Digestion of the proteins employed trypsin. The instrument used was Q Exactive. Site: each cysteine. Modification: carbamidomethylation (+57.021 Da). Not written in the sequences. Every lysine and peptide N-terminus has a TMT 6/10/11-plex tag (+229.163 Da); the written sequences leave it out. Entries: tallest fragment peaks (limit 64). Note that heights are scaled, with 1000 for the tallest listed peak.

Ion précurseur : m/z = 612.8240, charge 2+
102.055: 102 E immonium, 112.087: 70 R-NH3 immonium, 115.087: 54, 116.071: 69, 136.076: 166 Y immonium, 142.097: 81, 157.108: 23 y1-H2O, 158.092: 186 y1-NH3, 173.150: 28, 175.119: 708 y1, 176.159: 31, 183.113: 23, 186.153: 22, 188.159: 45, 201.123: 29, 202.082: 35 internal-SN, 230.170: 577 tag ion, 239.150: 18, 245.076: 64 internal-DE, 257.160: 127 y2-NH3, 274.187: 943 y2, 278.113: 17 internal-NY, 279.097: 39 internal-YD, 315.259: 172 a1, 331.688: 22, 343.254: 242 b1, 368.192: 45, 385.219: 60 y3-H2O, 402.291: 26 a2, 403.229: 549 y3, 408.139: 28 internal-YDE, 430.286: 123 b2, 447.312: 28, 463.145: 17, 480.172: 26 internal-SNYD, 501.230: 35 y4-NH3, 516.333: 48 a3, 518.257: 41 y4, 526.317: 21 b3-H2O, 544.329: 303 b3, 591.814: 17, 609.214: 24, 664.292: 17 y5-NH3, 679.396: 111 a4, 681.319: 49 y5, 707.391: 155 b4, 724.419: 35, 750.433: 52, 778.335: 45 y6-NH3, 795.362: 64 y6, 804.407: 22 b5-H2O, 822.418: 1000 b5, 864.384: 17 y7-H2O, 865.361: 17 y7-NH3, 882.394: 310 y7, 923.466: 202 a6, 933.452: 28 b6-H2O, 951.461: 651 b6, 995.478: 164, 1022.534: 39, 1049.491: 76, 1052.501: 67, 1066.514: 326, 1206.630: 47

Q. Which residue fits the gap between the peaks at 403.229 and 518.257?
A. The gap is 115.028, which matches aspartate (D), residue mass 115.027.

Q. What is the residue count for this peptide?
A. Number of residues: 8.

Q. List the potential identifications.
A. LSNYDEVR
How sure: 99%

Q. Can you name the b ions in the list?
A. b1, b2, b3, b4, b5 and b6.

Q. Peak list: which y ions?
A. y1, y2, y3, y4, y5, y6 and y7.

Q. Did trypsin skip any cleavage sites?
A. No missed sites.